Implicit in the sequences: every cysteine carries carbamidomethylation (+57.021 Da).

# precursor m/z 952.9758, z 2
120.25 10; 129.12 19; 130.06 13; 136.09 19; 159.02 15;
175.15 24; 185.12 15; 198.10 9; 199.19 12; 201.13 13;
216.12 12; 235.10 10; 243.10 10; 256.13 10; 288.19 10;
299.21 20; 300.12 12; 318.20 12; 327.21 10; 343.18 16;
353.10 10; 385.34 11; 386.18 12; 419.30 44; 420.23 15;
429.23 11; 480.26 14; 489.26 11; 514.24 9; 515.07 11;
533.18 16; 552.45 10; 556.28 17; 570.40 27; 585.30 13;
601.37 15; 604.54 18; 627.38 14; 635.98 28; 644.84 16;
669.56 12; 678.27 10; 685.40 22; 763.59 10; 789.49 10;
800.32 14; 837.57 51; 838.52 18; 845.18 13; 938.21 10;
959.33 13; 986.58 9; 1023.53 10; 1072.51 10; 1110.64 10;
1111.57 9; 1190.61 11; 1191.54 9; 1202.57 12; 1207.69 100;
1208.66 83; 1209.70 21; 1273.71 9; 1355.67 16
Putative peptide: FSTNTFPSWPLAHPFR
ID confidence: very high, 99%
Alternative assignments: none close
Modifications: none; Theoretical neutral mass: 1903.9370 Da; Precursor error: +0.0 ppm; Explained intensity: 45%; Bonds covered: 9 of 15; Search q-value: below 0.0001; Observed mass: 1903.937 Da; Order not shown by the fragments: F1-S2, T3-F6, P10-L11, P14-F15
Labelled peaks:
y1: 175.15
y3: 419.30
y4: 556.28
y5: 627.38
y7: 837.57
y8: 1023.53
y9: 1110.64
y10: 1207.69
y10^2: 604.54
b2: 235.10
y10-17: 1190.61
b3-18: 318.20
b5-18: 533.18
imm. W: 159.02
y3 M+1: 420.23
y7 M+1: 838.52
y9 M+1: 1111.57
y10-17 M+1: 1191.54
y10 M+1: 1208.66

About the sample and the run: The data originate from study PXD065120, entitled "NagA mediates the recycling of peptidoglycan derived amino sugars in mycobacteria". The sample was sourced from Mycolicibacterium smegmatis. Recorded for this sample: material: whole cells; medium: Middlebrook 7H9; time: mid-exponential phase (OD600 0.8); genotype: nagA deletion mutant. Proteolysis: trypsin. Acquisition instrument: Orbitrap Fusion. Expect fragment mass errors of up to 0.5 m/z.